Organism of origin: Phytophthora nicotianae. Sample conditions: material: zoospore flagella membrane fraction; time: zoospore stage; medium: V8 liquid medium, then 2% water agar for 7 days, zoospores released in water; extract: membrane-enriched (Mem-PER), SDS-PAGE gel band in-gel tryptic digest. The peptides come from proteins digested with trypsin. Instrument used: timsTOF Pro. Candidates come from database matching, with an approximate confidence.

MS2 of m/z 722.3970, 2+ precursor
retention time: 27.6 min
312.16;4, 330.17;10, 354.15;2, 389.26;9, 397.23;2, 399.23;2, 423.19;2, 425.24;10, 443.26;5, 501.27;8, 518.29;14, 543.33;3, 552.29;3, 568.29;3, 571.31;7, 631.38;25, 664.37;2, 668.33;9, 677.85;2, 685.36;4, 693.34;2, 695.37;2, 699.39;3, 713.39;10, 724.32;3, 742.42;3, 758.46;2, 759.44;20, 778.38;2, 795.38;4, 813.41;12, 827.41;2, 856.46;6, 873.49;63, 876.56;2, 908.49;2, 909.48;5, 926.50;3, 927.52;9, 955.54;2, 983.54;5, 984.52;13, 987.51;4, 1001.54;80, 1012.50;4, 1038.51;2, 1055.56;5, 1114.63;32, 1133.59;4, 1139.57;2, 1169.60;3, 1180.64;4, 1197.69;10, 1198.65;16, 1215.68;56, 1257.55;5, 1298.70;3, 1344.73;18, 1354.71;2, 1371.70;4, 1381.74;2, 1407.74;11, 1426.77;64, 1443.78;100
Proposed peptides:
* VETLQNQLETLR: very strong, 99%
Modifications: none; Molecular formula: C61H106N18O22; Mass error: +4.5 ppm; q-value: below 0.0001; Precursor neutral mass: 1442.779 Da; Order taken from the database: T10-R12
Fragment assignments: 312.16 = b3-H2O, 330.17 = b3, 389.26 = y3, 425.24 = b4-H2O, 443.26 = b4, 501.27 = y8^2, 518.29 = y4, 571.31 = b5, 631.38 = y5, 668.33 = b6-NH3, 685.36 = b6, 713.39 = precursor-H2O^2, 742.42 = y6-NH3, 759.44 = y6, 813.41 = b7, 856.46 = y7-NH3, 873.49 = y7, 908.49 = b8-H2O, 909.48 = b8-NH3, 926.50 = b8, 983.54 = y8-H2O, 984.52 = y8-NH3, 1001.54 = y8, 1038.51 = b9-NH3, 1114.63 = y9, 1139.57 = b10-NH3, 1198.65 = y10-NH3, 1215.68 = y10, 1344.73 = y11, 1443.78 = precursor